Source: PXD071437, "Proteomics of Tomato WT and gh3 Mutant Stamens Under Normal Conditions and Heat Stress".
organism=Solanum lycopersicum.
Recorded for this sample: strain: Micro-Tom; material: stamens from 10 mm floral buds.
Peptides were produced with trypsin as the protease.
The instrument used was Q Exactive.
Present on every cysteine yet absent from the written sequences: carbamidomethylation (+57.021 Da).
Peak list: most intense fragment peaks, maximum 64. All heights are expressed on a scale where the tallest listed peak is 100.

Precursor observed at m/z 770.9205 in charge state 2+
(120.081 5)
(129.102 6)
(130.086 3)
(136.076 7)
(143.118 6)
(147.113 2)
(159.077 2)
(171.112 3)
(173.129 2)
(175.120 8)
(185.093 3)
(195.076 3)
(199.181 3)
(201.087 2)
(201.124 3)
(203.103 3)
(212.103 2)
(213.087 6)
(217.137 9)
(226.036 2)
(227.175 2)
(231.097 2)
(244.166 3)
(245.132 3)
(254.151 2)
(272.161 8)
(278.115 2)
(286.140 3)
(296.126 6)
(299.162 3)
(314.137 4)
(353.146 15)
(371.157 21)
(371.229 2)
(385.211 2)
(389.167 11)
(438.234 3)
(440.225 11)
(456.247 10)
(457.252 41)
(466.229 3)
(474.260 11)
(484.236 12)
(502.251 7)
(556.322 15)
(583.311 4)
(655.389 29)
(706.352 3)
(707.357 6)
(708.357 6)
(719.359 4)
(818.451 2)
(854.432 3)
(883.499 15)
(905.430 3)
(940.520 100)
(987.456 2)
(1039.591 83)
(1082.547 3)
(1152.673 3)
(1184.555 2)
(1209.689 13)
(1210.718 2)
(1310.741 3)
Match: ETTGIVGLDVVPNAR
Match confidence: high
Formula: C66H113N19O23
Calculated mass: 1539.8257 Da
Precursor mass error: +0.5 ppm
Matched intensity: 74%
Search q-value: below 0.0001
Source protein: Uncharacterized protein (LOC101258335, A0A3Q7FDW1)
Protein positions: 18-32
Organism: Solanum lycopersicum
Precursor neutral mass: 1539.826 Da
Residues whose order the peaks leave open: E1-T2, L8-D9, P12-A14
Matched peaks:
940.520 y9
1039.591 y10
457.252 y4
655.389 y6
371.157 b4-H2O
556.322 y5
883.499 y8
1209.689 y12
484.236 b5-H2O
440.225 y4-NH3
389.167 b4
175.120 y1
272.161 int(TGI)
502.251 b5
213.087 b2-H2O
143.118 int(GI-CO)
314.137 b3-H2O
583.311 b6-H2O
1310.741 y13
1152.673 y11
171.112 int(GI)
286.140 int(GLD)
203.103 a2
159.077 int(TG)
371.229 int(TGIV)
231.097 b2
212.103 int(PN)
385.211 int(VGLD)
254.151 int(TGI-H2O)